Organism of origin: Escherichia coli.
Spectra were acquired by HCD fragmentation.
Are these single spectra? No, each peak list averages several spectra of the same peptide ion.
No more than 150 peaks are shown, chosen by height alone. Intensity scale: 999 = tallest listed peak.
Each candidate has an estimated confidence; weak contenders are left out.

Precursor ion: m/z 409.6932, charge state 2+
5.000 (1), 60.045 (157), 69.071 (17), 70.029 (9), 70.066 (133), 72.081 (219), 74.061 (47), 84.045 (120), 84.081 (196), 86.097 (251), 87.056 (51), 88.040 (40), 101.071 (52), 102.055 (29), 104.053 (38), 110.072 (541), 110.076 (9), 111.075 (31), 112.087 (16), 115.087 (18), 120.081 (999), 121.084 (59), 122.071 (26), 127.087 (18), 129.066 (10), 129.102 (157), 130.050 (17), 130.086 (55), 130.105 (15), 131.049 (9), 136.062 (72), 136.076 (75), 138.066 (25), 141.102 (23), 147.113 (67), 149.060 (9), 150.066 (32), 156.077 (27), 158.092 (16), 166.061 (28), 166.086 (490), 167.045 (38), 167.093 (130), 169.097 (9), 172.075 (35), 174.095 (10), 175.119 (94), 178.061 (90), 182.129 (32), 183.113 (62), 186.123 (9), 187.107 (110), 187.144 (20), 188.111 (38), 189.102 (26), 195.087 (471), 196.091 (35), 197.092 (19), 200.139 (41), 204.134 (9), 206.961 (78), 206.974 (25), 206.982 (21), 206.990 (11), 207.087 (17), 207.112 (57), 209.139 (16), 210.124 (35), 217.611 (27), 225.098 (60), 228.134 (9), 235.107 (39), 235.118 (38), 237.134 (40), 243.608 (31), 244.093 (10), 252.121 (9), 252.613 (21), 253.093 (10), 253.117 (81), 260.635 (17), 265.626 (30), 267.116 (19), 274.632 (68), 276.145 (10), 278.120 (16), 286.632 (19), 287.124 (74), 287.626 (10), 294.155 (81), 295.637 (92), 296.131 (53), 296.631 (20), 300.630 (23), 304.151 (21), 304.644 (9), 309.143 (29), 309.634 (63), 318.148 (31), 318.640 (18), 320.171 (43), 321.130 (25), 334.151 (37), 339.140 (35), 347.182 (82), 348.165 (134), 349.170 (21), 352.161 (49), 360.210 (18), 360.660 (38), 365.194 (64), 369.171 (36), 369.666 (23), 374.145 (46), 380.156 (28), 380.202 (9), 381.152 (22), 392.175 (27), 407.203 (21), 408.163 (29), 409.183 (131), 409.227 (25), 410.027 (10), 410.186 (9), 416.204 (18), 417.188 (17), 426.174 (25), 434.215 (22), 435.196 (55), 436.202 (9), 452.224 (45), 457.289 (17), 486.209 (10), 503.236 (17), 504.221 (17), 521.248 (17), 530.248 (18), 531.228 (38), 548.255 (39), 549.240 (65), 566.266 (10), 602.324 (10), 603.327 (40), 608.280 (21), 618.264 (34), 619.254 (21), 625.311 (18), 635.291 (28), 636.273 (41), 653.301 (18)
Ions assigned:
y_1 +F	166.086
y_2 +S	253.117
y_5^2+ +HSN	296.131
b_2 +QV	228.134
b_3 +H	365.194
b_4 +S	452.224
b_5 +N	566.266
b_6 +S	653.301
y_2-H2O	235.107
y_5-H2O^2+	287.124
b_2-H2O	210.124
b_3-H2O	347.182
b_3-NH3	348.165
b_4-H2O	434.215
b_4-NH3	435.196
b_4-H2O^2+	217.611
b_5-H2O	548.255
b_5-NH3	549.240
b_5-H2O^2+	274.632
b_6-H2O	635.291
b_6-NH3	636.273
b_6-H2O^2+	318.148
b_6-NH3^2+	318.640
a_1	101.071
a_2	200.139
a_6	625.311
int. HS-H2O	207.087
int. VH-CO	209.139
int. HS	225.098
int. VH	237.134
int. HSN-H2O	321.130
int. HSN	339.140
int. HSNS	426.174
imm(S)	60.045
imm(V)	72.081
imm(Q-NH3)	84.045
imm(N)	87.056
imm(H)	110.072
imm(F)	120.081
imm(H) M+1	111.075
imm(F) M+1	121.084
y_1 M+1	167.093
y_5-H2O^2+ M+1	287.626
y_5^2+ M+1	296.631
b_3-NH3 M+1	349.170
b_4-NH3 M+1	436.202
Possible sequences:
  QVHSNSF (confident)
Modified residues: none
Chemical formula: C35H51N11O12
Bond coverage: 5 of 6
Protein match: Cell shape-determining protein MreB (mreB, P0A9X4)
Protein's organism: Escherichia coli